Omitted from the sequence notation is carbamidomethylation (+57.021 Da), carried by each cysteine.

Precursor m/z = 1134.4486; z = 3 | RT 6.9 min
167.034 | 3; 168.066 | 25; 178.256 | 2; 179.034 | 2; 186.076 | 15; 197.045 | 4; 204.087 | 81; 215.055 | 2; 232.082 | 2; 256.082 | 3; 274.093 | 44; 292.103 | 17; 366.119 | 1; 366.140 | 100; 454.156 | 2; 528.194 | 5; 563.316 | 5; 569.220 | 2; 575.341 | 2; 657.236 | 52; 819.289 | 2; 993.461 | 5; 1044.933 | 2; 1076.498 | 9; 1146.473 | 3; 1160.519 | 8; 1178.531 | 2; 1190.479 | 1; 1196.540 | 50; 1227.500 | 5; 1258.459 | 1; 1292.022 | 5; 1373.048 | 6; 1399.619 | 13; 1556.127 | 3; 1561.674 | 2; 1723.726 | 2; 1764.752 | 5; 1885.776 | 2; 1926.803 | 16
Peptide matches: unassigned

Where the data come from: The sample under study is from Homo sapiens. Proteins were digested with trypsin. Data were collected with HCD fragmentation on Orbitrap Fusion Lumos.